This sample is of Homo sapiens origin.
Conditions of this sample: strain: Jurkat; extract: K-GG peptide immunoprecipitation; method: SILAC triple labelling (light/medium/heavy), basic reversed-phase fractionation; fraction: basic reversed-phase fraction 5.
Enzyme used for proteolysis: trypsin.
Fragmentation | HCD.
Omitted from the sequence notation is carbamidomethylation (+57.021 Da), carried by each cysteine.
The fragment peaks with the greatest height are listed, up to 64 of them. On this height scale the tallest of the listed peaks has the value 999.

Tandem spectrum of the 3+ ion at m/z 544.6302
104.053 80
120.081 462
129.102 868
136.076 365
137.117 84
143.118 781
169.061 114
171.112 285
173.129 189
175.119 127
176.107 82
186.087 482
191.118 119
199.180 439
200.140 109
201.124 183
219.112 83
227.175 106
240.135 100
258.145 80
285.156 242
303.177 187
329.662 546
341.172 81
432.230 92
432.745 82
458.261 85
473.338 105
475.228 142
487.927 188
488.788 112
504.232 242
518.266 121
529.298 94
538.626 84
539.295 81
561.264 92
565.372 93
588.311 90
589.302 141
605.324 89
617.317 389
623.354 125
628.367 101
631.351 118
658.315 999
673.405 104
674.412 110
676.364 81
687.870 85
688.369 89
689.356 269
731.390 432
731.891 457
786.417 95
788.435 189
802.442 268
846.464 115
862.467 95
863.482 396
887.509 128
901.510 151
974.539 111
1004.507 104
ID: GLSEKIFAKPEEQR (99%)
Mods: none
Chemical formula: C72H118N20O23
Calculated monoisotopic mass: 1630.8679 Da
Explained intensity: 43%
From protein: Nucleolar GTP-binding protein 2 (GNL2, Q13823)
Location: 627-640
Observed mass: 1630.869 Da
Annotated peaks: 120.081 is imm F, 143.118 is a2, 171.112 is b2, 175.119 is y1, 240.135 is b3-H2O, 258.145 is b3, 303.177 is y2, 329.662 is y5++, 458.261 is internal LSEK, 487.927 is y12+++, 538.626 is precursor-H2O+++, 561.264 is y4, 623.354 is y10++, 628.367 is b6, 658.315 is y5, 687.870 is y11++, 688.369 is y11++ isotope, 731.390 is y12++, 731.891 is y12++ isotope, 786.417 is y6, 846.464 is b8, 1004.507 is y8